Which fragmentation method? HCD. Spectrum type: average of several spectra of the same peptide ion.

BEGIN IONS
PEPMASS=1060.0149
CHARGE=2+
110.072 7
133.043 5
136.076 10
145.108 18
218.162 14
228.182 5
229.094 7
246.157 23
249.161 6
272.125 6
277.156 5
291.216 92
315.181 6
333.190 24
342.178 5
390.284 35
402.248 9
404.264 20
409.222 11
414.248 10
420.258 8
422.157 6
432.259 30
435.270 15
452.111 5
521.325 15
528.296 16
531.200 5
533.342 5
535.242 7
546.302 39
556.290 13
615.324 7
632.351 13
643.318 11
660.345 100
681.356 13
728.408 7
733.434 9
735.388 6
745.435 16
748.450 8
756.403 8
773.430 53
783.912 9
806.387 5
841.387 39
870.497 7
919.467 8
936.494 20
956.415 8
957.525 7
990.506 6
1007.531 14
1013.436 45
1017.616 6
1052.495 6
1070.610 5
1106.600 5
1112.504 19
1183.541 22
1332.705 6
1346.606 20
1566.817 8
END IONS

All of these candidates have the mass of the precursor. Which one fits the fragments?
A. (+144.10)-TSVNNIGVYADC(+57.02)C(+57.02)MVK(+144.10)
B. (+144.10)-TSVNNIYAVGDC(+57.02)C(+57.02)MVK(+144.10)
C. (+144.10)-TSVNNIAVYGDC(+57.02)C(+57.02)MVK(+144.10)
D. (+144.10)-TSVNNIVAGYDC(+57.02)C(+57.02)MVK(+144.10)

(B)

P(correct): 99%
Peaks accounted for: 133.043 [immonium C(cam)], 136.076 [immonium Y], 145.108 [tag ion], 218.162 [a1], 229.094 [int NN], 246.157 [b1], 249.161 [int IY-CO], 272.125 [int VGD], 277.156 [int IY], 291.216 [y1], 315.181 [b2-H2O], 333.190 [b2], 342.178 [int NNI], 390.284 [y2], 404.264 [a3], 414.248 [b3-H2O], 432.259 [b3], 452.111 [int C(+57.02)C(+57.02)M], 521.325 [y3], 528.296 [b4-H2O], 546.302 [b4], 632.351 [a5], 643.318 [b5-NH3], 660.345 [b5], 681.356 [y4], 745.435 [a6], 756.403 [b6-NH3], 773.430 [b6], 841.387 [y5], 919.467 [b7-NH3], 936.494 [b7], 956.415 [y6], 990.506 [b8-NH3], 1007.531 [b8], 1013.436 [y7], 1106.600 [b9], 1112.504 [y8], 1183.541 [y9], 1346.606 [y10]